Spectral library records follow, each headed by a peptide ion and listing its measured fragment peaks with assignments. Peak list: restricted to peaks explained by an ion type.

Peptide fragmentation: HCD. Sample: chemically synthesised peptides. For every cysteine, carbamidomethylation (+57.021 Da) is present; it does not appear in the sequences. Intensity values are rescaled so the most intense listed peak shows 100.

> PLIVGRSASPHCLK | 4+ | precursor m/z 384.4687
```text
1) 662.862, 23.6 (y12++)
2) 654.342, 15.2 (y5)
3) 606.320, 100.0 (y11++)
4) 597.315, 7.6 (y11-H2O++)
5) 557.286, 35.0 (y4)
6) 556.786, 33.9 (y10++)
7) 548.273, 4.1 (y10-NH3++)
8) 519.269, 16.6 (y9-H2O++)
9) 442.246, 4.7 (y12+++)
10) 420.228, 42.7 (y3)
11) 404.549, 4.4 (y11+++)
12) 403.199, 4.1 (y3-NH3)
13) 395.150, 4.7 (PHC internal)
14) 327.673, 7.8 (y5++)
15) 324.228, 5.6 (b3)
16) 298.097, 9.2 (HC internal)
17) 274.122, 7.6 (CL internal)
18) 260.197, 13.0 (y2)
19) 246.127, 22.8 (CL-CO internal)
20) 235.119, 9.1 (PH internal)
21) 227.176, 9.9 (LI internal)
22) 211.144, 28.1 (b2)
23) 207.125, 3.8 (PH-CO internal)
24) 199.181, 48.8 (LI-CO internal)
25) 183.149, 71.9 (a2)
26) 147.113, 17.9 (y1)
27) 133.043, 13.9 (imm C(cam))
28) 130.087, 14.4 (y1-NH3)
29) 129.102, 23.7 (y1-H2O)
30) 110.072, 18.8 (imm H)
```
Est. probability: 99%

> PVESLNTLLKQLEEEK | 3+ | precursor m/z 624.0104
```text
1) 1344.736, 8.1 (y11)
2) 1230.698, 8.0 (y10)
3) 1129.646, 12.7 (y9)
4) 1016.563, 30.0 (y8)
5) 903.478, 32.8 (y7)
6) 886.985, 37.6 (y15++)
7) 878.478, 6.2 (y15-NH3++)
8) 877.977, 3.3 (y15-H2O++)
9) 837.451, 78.1 (y14++)
10) 836.452, 3.9 (b8-H2O)
11) 828.446, 23.5 (y14-H2O++)
12) 775.383, 22.4 (y6)
13) 772.930, 28.8 (y13++)
14) 763.925, 3.4 (y13-H2O++)
15) 758.358, 10.9 (y6-NH3)
16) 757.374, 10.1 (y6-H2O)
17) 741.383, 11.0 (b7)
18) 729.415, 11.3 (y12++)
19) 723.368, 10.8 (b7-H2O)
20) 672.873, 10.7 (y11++)
21) 664.363, 3.1 (y11-NH3++)
22) 647.325, 14.2 (y5)
23) 640.331, 11.4 (b6)
24) 622.317, 3.7 (b6-H2O)
25) 615.849, 4.4 (y10++)
26) 612.356, 5.2 (b11++)
27) 534.240, 11.7 (y4)
28) 526.288, 3.9 (b5)
29) 516.231, 4.3 (y4-H2O)
30) 508.277, 4.3 (b5-H2O)
31) 452.244, 5.3 (y7++)
32) 416.214, 3.2 (SLNT internal)
33) 413.203, 6.0 (b4)
34) 405.197, 8.9 (y3)
35) 387.187, 9.9 (y3-H2O)
36) 371.192, 6.1 (QLE internal)
37) 329.182, 3.8 (LNT internal)
38) 326.171, 13.8 (b3)
39) 316.149, 4.9 (VES internal)
40) 276.155, 17.9 (y2)
41) 258.145, 16.1 (y2-H2O)
42) 229.118, 5.5 (VE internal)
43) 217.082, 3.8 (ES internal)
44) 201.123, 5.2 (SL internal)
45) 197.128, 34.2 (b2)
46) 169.133, 100.0 (a2)
47) 147.113, 14.1 (y1)
48) 130.086, 8.0 (y1-NH3)
49) 129.102, 25.0 (y1-H2O)
```
Est. probability: 99%

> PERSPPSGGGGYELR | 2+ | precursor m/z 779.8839
```text
1) 1384.643, 11.0 (b14)
2) 1315.637, 9.1 (y13-NH3)
3) 1271.569, 58.6 (b13)
4) 1243.570, 18.3 (a13)
5) 1176.560, 49.3 (y12)
6) 1142.512, 11.7 (b12)
7) 1089.530, 100.0 (y11)
8) 1072.508, 7.2 (y11-NH3)
9) 1071.508, 6.9 (y11-H2O)
10) 992.480, 21.9 (y10)
11) 979.469, 8.0 (b11)
12) 808.405, 12.5 (b8)
13) 771.373, 85.3 (prec-NH3++)
14) 770.879, 61.1 (prec-H2O++)
15) 751.370, 10.1 (b7)
16) 666.834, 76.5 (y13++)
17) 636.287, 21.4 (b13++)
18) 567.284, 6.8 (b5)
19) 545.268, 29.9 (y11++)
20) 470.236, 35.8 (b4)
21) 453.211, 9.8 (b4-NH3)
22) 442.239, 15.3 (a4)
23) 383.205, 40.8 (b3)
24) 366.176, 10.6 (b3-NH3)
25) 355.206, 8.4 (a3)
26) 288.203, 92.0 (y2)
27) 271.175, 7.8 (y2-NH3)
28) 227.102, 12.5 (b2)
29) 199.107, 6.2 (a2)
30) 175.119, 49.0 (y1)
31) 157.109, 6.0 (y1-H2O)
32) 136.075, 9.4 (imm Y)
33) 112.086, 8.5 (imm R-NH3)
```
Est. probability: 99%